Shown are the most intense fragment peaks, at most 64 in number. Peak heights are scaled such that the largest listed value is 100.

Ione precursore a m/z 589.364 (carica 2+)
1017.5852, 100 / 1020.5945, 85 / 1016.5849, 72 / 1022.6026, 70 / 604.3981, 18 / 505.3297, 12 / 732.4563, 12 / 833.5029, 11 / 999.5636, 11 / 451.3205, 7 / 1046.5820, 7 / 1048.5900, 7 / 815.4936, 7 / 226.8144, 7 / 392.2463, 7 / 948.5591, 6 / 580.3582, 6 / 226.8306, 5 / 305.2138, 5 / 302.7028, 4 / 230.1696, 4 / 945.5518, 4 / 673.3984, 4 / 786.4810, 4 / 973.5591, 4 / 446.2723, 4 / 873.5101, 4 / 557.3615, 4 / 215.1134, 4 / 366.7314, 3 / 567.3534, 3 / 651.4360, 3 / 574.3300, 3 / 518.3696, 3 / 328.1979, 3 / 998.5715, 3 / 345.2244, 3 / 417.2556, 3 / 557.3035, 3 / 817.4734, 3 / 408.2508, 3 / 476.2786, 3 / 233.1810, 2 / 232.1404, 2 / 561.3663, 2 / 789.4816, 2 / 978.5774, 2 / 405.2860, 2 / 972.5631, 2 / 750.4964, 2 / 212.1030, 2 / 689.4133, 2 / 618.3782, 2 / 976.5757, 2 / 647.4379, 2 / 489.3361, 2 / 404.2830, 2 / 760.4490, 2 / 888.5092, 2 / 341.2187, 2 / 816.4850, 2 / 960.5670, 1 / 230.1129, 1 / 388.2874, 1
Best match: (+304.21)-SLVQTIGR - 99%
PTMs: a TMTpro tag on the N-terminus
Elemental formula: C45[13C]7H93N13[15N]2O15
Calculated monoisotopic mass: 1176.7151 Da
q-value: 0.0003
Source protein: UvrABC system protein B (uvrB, Q6MKS1)
Assignments: 604.3981 (b3), 505.3297 (b2), 732.4563 (b4), 833.5029 (b5), 815.4936 (b5-H2O), 392.2463 (b1), 580.3582 (precursor-H2O^2), 305.2138 (whole tag), 673.3984 (y6), 786.4810 (y7), 446.2723 (y4), 215.1134 (y2-NH3), 574.3300 (y5), 328.1979 (y3-NH3), 345.2244 (y3), 557.3035 (y5-NH3), 232.1404 (y2), 816.4850 (b5-NH3)

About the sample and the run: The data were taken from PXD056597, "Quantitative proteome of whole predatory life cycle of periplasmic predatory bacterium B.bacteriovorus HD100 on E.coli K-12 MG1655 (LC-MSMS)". In terms of species, the sample is from Bdellovibrio bacteriovorus HD100. Sample details: strain: HD100 and K-12 MG1655; material: cell pellet; genotype: wild type; medium: Ca/HEPES buffer. The proteins underwent trypsin digestion. The mass spectrometer used for acquisition was Orbitrap Fusion Lumos.